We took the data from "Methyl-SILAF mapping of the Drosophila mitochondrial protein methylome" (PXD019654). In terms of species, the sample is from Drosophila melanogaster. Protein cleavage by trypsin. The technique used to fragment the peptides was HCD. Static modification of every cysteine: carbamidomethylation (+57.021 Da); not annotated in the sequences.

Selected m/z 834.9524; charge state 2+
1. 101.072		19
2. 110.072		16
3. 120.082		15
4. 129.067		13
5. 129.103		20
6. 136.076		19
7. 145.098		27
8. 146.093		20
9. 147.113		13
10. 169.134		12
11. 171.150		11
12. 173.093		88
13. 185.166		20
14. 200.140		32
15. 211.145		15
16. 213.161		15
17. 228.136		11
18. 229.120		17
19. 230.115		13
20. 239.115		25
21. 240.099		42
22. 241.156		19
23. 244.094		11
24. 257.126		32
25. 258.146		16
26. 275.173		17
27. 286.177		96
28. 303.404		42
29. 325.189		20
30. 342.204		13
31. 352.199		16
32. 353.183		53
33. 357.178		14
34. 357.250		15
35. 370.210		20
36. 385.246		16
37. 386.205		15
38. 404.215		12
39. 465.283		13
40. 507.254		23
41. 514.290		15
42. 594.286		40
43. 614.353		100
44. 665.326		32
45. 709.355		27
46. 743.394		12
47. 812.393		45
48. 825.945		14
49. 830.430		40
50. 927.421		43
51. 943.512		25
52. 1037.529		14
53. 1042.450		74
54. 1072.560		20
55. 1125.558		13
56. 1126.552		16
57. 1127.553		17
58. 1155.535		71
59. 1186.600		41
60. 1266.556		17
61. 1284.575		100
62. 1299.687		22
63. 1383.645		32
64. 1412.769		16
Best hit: QQLLNELSEPLEQK
Chance of being right: 0.90
Molecular formula: C72H121N19O26
Share of listed intensity explained: 37%
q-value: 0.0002
Observed mass: 1667.890 Da
Residues whose order the peaks leave open: P10-L11
Fragment annotation:
1. 101.072		19 <a1>
2. 110.072		16 <?>
3. 120.082		15 <?>
4. 129.067		13 <?>
5. 129.103		20 <y1-H2O>
6. 136.076		19 <?>
7. 145.098		27 <?>
8. 146.093		20 <?>
9. 147.113		13 <y1>
10. 169.134		12 <?>
11. 171.150		11 <?>
12. 173.093		88 <?>
13. 185.166		20 <?>
14. 200.140		32 <?>
15. 211.145		15 <?>
16. 213.161		15 <?>
17. 228.136		11 <?>
18. 229.120		17 <?>
19. 230.115		13 <?>
20. 239.115		25 <b2-H2O>
21. 240.099		42 <b2-NH3>
22. 241.156		19 <?>
23. 244.094		11 <?>
24. 257.126		32 <b2>
25. 258.146		16 <y2-NH3>
26. 275.173		17 <y2>
27. 286.177		96 <?>
28. 303.404		42 <?>
29. 325.189		20 <?>
30. 342.204		13 <?>
31. 352.199		16 <b3-H2O>
32. 353.183		53 <b3-NH3>
33. 357.178		14 <LNE internal>
34. 357.250		15 <?>
35. 370.210		20 <b3>
36. 385.246		16 <?>
37. 386.205		15 <y3-H2O>
38. 404.215		12 <y3>
39. 465.283		13 <b4-H2O>
40. 507.254		23 <?>
41. 514.290		15 <?>
42. 594.286		40 <?>
43. 614.353		100 <y5>
44. 665.326		32 <?>
45. 709.355		27 <b6-NH3>
46. 743.394		12 <y6>
47. 812.393		45 <?>
48. 825.945		14 <precursor-H2O 2+>
49. 830.430		40 <y7>
50. 927.421		43 <?>
51. 943.512		25 <y8>
52. 1037.529		14 <b9-H2O>
53. 1042.450		74 <?>
54. 1072.560		20 <y9>
55. 1125.558		13 <?>
56. 1126.552		16 <?>
57. 1127.553		17 <?>
58. 1155.535		71 <?>
59. 1186.600		41 <y10>
60. 1266.556		17 <?>
61. 1284.575		100 <?>
62. 1299.687		22 <y11>
63. 1383.645		32 <?>
64. 1412.769		16 <y12>